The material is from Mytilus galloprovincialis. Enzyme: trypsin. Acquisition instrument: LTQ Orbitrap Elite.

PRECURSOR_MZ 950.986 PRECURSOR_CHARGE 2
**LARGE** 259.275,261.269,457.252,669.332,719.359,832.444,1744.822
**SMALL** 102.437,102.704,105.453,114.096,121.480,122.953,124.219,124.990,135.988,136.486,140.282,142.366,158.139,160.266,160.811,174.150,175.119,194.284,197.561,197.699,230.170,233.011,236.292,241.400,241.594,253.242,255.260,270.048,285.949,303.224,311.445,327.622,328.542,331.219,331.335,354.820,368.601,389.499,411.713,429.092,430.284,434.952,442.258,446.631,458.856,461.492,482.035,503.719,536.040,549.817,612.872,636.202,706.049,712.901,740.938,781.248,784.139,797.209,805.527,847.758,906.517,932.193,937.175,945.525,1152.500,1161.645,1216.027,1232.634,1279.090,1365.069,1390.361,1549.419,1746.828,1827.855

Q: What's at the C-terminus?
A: Arginine (R)

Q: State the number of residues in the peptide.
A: Its length is 16 residues.

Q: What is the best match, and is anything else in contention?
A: {"[TMT6plex]-TVC[Carbamidomethyl]EILTADPDGGPAR": "99%"}

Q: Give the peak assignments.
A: 175.119 -> y1, 457.252 -> y5, 669.332 -> y7, 331.219 -> b1, 430.284 -> b2, 719.359 -> b4, 832.444 -> b5, 945.525 -> b6, 1232.634 -> b9, 303.224 -> a1, 230.170 -> whole tag

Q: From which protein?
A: Ropporin-1-like protein (MGAL_10B036629, A0A8B6FG53), residues 149 to 164.

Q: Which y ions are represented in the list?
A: y1, y5 and y7.

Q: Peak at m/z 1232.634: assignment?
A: Assignment for m/z 1232.634: b9, i.e. the first 9 residues (TVCEILTAD), charge 1+.